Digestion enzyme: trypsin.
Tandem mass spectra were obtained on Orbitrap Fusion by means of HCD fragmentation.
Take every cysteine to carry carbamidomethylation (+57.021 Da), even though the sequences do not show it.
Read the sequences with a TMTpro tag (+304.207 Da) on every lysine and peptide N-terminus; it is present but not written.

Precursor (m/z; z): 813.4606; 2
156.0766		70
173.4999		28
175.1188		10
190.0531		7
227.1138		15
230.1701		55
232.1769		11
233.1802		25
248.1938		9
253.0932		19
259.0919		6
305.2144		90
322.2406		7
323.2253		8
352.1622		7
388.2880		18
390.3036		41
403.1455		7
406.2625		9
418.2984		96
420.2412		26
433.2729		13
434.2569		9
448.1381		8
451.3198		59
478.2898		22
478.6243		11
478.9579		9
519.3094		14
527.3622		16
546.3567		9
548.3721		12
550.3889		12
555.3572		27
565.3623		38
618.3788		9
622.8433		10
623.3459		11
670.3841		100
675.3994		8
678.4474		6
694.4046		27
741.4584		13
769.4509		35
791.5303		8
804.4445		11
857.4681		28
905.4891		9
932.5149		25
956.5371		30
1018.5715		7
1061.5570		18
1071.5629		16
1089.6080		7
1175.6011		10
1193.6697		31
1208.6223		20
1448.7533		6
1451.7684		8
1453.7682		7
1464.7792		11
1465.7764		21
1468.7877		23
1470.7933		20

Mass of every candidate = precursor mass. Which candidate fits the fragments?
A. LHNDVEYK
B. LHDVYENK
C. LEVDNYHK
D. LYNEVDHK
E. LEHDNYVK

It's B: LHDVYENK. b and y ions with a match: 6 for A, 14 for B, 4 for C, 4 for D and 5 for E.

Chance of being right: 99%
Peak assignments:
int(HD): 253.0932
tag ion: 305.2144
int(HDV): 352.1622
a(1): 390.3036
b(1): 418.2984
y(1): 451.3198
a(2): 527.3622
b(2): 555.3572
y(2): 565.3623
b(3): 670.3841
y(3): 694.4046
a(4): 741.4584
b(4): 769.4509
y(4): 857.4681
b(5): 932.5149
y(5): 956.5371
b(6): 1061.5570
y(6): 1071.5629
b(7): 1175.6011
y(7): 1208.6223